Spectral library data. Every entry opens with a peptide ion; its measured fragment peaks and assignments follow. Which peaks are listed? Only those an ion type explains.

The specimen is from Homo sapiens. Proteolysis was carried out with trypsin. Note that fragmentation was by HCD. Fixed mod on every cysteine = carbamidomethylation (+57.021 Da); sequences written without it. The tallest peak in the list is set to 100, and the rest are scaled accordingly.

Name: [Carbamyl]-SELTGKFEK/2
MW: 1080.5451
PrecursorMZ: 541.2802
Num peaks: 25
84.045 10 immonium E-H2O
84.081 55 immonium K-NH3
86.097 100 immonium L/I
102.055 53 immonium E
103.051 15 a1
120.081 14 immonium F
129.102 78 y1-H2O
130.086 35 y1-NH3
131.045 27 b1
147.113 46 y1
186.124 19 int. GK
197.129 8 int. LT-H2O
215.139 16 int. LT
242.077 61 b2-H2O
258.144 12 y2-H2O
260.088 18 b2
276.156 7 y2
287.171 14 int. TGK
411.741 9 y7 2+
423.223 25 y3
434.240 16 int. TGKF
467.256 10 y8-H2O 2+
608.340 35 y5
709.387 59 y6
822.471 29 y7
Reliability: 99%

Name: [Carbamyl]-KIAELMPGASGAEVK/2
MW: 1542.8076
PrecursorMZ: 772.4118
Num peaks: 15
129.102 83 y1-H2O
130.086 17 y1-NH3
147.113 18 y1
172.108 12 b1
246.181 10 y2
267.181 10 b2-H2O
285.192 17 b2
314.171 26 int. IAE
427.254 8 int. IAEL
445.209 8 int. AELM
503.278 9 y5
590.315 9 y6
815.426 100 y9
946.467 23 y10
1259.620 8 y13
Reliability: 99%

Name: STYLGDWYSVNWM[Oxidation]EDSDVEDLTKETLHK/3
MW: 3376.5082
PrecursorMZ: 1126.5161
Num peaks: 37
129.102 6 y1-H2O
136.075 100 immonium Y
159.091 23 immonium W
161.092 6 a2
171.076 6 b2-H2O
189.087 11 b2
249.159 17 int. YL-CO
266.160 11 y2-H2O
273.134 5 int. NW-CO
277.154 10 int. YL
284.171 21 y2
301.129 7 int. NW
301.150 8 int. SVN
334.139 77 b3-H2O
352.150 31 b3
359.135 11 int. GDW
449.201 11 int. YLGD
498.302 10 y4
627.345 12 y5
755.439 10 y6
856.487 13 y7
969.570 15 y8
1071.506 5 y18-CH4SO 2+
1084.598 13 y9
1103.498 7 y18 2+
1196.544 9 y20 2+
1213.643 11 y10
1278.084 6 y21 2+
1278.584 11 y21 2+ 13C
1312.714 9 y11
1427.740 6 y12
1457.135 7 y24 2+
1514.774 10 y13
1629.796 12 y14
1758.835 9 y15
1841.879 8 y16-CH4SO
1905.865 7 y16
Reliability: 99%